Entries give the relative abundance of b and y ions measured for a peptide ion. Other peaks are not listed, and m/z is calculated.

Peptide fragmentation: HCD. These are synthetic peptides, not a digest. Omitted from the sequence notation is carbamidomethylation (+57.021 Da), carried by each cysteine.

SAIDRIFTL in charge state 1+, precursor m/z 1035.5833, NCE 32
159.076/4 b2
233.150/4 y2
272.160/11 b3
387.187/10 b4
543.289/49 b5
649.403/100 y5
656.373/10 b6
764.430/7 y6
803.441/11 b7
877.514/2 y7
904.489/18 b8

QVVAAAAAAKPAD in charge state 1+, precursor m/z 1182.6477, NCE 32
228.134/63 b2
302.135/46 y3
327.203/47 b3
398.240/59 b4
430.230/41 y4
469.277/57 b5
540.314/71 b6
611.351/100 b7
682.388/69 b8

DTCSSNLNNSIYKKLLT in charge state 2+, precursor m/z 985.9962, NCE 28
217.082/16 b2
233.150/5 y2
377.113/17 b3
464.145/11 b4
474.329/23 y4
551.177/4 b5
602.424/20 y5
665.220/7 b6
710.912/6 y12(2+)
754.428/4 y13(2+)
765.487/20 y6
778.304/29 b7
797.944/11 y14(2+)
813.383/9 b14(2+)
869.925/100 b15(2+)
877.959/18 y15(2+)
892.346/5 b8
926.467/95 b16(2+)
928.483/30 y16(2+)
965.603/6 y8
1093.422/6 b10
1193.689/20 y10
1206.505/5 b11
1306.773/6 y11
1369.569/6 b12
1420.816/5 y12

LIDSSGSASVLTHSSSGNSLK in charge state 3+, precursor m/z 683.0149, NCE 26
147.113/4 y1
227.175/22 b2
342.202/9 b3
429.234/2 b4
565.794/4 y11(2+)
615.328/1 y12(2+)
658.844/8 y13(2+)
692.357/3 y7
694.362/6 y14(2+)
737.878/5 y15(2+)
766.389/24 y16(2+)
779.389/5 y8
809.905/17 y17(2+)
853.421/26 y18(2+)
910.935/100 y19(2+)
916.448/11 y9
967.477/5 y20(2+)
1017.496/6 y10
1130.580/8 y11
1131.589/4 b12
1316.680/2 y13
1387.718/2 y14

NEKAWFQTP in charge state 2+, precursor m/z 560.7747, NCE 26
116.071/100 y1
217.118/53 y2
244.093/19 b2
443.225/17 b4
452.719/16 b7(2+)
503.243/12 b8(2+)
629.304/17 b5
776.373/23 b6
877.457/14 y7
904.431/33 b7
1005.479/55 b8
1006.499/20 y8

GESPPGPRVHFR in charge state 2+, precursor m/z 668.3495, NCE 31
175.119/29 y1
187.071/8 b2
274.103/5 b3
322.187/2 y2
406.238/3 y6(2+)
459.246/4 y3
507.759/3 b10(2+)
531.801/28 y9(2+)
558.315/5 y4
575.317/100 y10(2+)
581.294/4 b11(2+)
778.384/4 b8
877.453/2 b9
1014.512/6 b10
1161.580/15 b11

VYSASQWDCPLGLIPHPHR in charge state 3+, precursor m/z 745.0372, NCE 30
175.119/12 y1
263.139/20 b2
273.648/2 y4(2+)
322.175/15 y5(2+)
350.171/9 b3
409.231/32 y3
463.770/3 y8(2+)
508.240/3 b5
546.290/3 y4
568.838/11 y10(2+)
636.299/2 b6
643.342/100 y5
648.853/17 y11(2+)
706.367/12 y12(2+)
756.426/12 y6
799.406/30 y13(2+)
863.436/9 y14(2+)
869.510/8 y7
906.952/24 y15(2+)
926.532/21 y8
942.470/12 y16(2+)
985.986/52 y17(2+)
1039.616/4 y9
1067.518/11 y18(2+)
1136.669/17 y10
1296.699/7 y11
1411.726/2 y12

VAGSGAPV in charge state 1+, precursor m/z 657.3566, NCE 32
171.113/3 b2
215.139/100 y2
228.134/5 b3
286.176/5 y3
315.166/3 b4
372.188/10 b5
443.225/16 b6

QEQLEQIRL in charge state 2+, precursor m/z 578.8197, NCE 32
132.102/17 y1
258.108/24 b2
288.203/29 y2
386.167/8 b3
401.287/17 y3
513.272/43 b8(2+)
529.346/64 y4
658.388/100 y5
771.472/73 y6
899.531/63 y7
1028.573/13 y8

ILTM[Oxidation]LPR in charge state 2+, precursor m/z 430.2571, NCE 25
175.119/1 y1
227.175/25 b2
272.172/8 y2
317.173/19 y5(2+)
328.223/3 b3
373.715/10 y6(2+)
385.256/8 y3
475.258/1 b4
532.291/11 y4
633.339/100 y5
746.423/23 y6